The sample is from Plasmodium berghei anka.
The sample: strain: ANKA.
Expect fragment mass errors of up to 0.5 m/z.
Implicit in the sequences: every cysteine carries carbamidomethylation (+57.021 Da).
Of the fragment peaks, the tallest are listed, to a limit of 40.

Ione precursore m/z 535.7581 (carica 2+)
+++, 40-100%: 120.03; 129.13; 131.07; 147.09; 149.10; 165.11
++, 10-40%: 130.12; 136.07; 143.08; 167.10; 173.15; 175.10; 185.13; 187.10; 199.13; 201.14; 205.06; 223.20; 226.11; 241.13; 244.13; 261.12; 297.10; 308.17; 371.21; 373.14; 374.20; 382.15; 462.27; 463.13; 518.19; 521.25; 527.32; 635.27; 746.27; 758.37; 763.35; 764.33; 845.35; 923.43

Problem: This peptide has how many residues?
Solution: Residue count: 8.

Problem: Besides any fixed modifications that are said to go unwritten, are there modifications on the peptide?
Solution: No, there is none to report.

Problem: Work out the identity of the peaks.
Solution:
y1 +K 147.09
y2 +N 261.12
y3 +L 374.20
y4 +F 521.25
y5 +N 635.27
y6 +Q 763.35
y6(2+) 382.15
y7 +C 923.43
y7(2+) 462.27
b2 +FC 308.17
y1-H2O 129.13
y2-NH3 244.13
y6 isotope 764.33

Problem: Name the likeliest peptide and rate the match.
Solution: FCQNFLNK
Probability correct: 0.99
Runners-up: -

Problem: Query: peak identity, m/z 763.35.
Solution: What appears at m/z 763.35 is y6, namely the last 6 residues (QNFLNK), charge 1+.

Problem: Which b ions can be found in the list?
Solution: b2.

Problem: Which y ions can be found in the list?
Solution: y1, y2, y3, y4, y5, y6 and y7.